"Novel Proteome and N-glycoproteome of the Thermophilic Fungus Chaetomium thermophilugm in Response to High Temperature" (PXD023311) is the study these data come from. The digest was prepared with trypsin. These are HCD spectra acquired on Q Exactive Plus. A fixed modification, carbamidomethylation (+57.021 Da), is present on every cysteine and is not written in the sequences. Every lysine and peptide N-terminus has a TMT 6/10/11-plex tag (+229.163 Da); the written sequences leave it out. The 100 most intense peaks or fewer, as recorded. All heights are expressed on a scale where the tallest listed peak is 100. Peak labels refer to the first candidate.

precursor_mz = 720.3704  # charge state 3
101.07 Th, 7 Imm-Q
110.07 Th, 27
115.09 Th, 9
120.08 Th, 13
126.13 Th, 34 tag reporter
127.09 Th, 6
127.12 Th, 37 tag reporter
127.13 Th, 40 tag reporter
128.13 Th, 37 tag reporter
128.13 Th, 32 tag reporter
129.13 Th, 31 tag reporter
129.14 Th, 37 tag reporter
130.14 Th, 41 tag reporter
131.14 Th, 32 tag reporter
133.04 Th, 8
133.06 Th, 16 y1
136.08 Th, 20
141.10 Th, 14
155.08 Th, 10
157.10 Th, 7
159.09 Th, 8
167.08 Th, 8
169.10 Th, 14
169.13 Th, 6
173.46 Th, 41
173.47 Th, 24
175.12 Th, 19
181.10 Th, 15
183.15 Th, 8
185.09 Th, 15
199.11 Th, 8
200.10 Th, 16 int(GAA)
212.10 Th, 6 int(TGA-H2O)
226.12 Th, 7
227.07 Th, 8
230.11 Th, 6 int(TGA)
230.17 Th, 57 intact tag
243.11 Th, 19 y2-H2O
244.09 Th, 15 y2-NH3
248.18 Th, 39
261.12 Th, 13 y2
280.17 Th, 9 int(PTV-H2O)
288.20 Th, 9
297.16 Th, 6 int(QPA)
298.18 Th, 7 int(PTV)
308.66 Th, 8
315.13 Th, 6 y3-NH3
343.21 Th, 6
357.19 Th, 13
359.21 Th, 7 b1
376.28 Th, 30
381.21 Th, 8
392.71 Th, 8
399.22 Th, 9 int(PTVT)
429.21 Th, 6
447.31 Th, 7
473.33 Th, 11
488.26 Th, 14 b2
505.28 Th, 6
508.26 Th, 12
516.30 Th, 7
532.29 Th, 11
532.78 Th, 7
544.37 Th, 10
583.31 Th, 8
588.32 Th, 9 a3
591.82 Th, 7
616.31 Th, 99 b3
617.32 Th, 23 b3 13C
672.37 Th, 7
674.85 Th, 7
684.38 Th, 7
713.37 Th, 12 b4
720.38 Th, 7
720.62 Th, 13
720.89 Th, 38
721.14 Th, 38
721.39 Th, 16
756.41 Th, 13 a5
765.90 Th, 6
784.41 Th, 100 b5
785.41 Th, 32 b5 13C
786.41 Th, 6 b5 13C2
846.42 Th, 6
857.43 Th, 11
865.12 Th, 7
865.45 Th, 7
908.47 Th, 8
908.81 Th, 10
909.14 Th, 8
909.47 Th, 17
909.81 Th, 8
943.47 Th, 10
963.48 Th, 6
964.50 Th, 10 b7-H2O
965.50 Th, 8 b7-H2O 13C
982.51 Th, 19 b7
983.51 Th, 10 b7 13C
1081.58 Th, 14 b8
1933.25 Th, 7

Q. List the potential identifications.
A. EEQPAPTVTTTITTGAAQN - very strong

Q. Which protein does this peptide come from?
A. Uncharacterized protein (CTHT_0021640, G0S3L0, Chaetomium thermophilum), residues 150 to 168.

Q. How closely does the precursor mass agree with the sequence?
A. Calculated m/z: 720.3725; error: -2.9 ppm.

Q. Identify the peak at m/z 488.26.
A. mz=488.26; ion=b2; description=the first 2 residues (EE), charge 1+

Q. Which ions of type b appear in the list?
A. b1, b2, b3, b4, b5, b7 and b8.